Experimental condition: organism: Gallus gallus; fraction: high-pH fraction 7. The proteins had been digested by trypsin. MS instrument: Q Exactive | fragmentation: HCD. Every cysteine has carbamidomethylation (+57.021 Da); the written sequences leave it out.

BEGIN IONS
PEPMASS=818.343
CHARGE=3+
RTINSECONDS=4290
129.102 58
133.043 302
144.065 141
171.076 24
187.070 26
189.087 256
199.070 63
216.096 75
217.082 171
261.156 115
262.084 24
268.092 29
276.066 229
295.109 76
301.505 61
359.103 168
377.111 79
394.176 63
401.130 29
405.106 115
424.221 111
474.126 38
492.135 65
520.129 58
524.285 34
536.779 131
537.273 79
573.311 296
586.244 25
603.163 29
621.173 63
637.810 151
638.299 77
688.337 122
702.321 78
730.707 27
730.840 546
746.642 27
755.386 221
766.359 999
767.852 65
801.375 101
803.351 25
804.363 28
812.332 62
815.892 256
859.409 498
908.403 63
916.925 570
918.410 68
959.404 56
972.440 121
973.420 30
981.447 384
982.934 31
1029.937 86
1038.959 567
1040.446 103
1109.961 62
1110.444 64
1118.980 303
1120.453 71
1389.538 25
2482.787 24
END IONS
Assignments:
573.311 → y6+
688.337 → y7+ +D
536.779 → y10++ +RID
637.810 → y12++ +SD
702.321 → y13++ +E
730.840 → y14++ +G
766.359 → y15++ +A
815.892 → y16++ +V
859.409 → y17++ +S
916.925 → y18++ +D
981.447 → y19++ +E
1038.959 → y20++ +D
1118.980 → y21++ +C
217.082 → b2+ +DT
377.111 → b3+ +C
492.135 → b4+ +D
908.403 → y18-NH3++
972.440 → y19-H2O++
1109.961 → y21-H2O++
199.070 → b2-H2O+
359.103 → b3-H2O+
474.126 → b4-H2O+
189.087 → a2+
812.332 → precursor-H2O+++
187.070 → internal GE
262.084 → internal TC
276.066 → internal CD
405.106 → internal CDE
133.043 → imm C(cam)
Sequence: DTCDEDSVAGESDRIDDGAVNGR
Match probability: 99%
Modifications: only the fixed ones
Calculated mass: 2452.0045 Da
Stretches of unproven order: D1-T2, S12-D13, R14-D16, G18-R23